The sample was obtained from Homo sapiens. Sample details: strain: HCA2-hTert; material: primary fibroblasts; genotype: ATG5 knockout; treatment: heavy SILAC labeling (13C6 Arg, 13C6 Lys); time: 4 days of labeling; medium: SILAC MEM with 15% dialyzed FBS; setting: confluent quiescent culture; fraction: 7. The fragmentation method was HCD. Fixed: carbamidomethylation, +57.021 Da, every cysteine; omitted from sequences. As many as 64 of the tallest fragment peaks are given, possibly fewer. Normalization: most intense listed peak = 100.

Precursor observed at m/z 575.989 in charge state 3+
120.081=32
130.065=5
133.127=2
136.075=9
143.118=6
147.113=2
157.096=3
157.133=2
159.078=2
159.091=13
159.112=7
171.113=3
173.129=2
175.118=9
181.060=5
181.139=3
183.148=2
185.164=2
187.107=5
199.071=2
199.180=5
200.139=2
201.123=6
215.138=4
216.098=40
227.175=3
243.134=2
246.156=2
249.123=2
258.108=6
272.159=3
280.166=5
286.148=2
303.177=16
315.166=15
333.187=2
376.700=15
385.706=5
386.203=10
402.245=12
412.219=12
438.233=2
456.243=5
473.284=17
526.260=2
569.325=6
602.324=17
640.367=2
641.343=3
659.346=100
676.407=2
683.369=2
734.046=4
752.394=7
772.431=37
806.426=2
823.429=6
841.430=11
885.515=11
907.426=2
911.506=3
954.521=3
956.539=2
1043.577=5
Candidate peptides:
1. SQVAPSLSALIGEAVGAR, probability 0.99
Elemental formula: C74H128N22O25
Monoisotopic mass: 1724.9421 Da
Explained intensity: 67%
Bond coverage: 13 of 17
Marked peaks:
* 659.346 = y7
* 216.098 = b2
* 772.431 = y8
* 602.324 = y6
* 473.284 = y5
* 303.177 = y3
* 315.166 = b3
* 402.245 = y4
* 885.515 = y9
* 386.203 = b4
* 175.118 = y1
* 752.394 = b8-18
* 143.118 = int VA-28
* 258.108 = int GEA
* 823.429 = b9-18
* 569.325 = int PSLSAL
* 201.123 = int SL
* 199.180 = int LI-28
* 456.243 = int PSLSA
* 1043.577 = y11
* 272.159 = int LSA
* 171.113 = int VA
* 954.521 = b10
* 227.175 = int LI
* 157.096 = int VG
* 286.148 = y3-17
* 199.071 = b2-17
* 683.369 = b7
* 173.129 = int SL-28
* 159.078 = int SA
* 246.156 = y2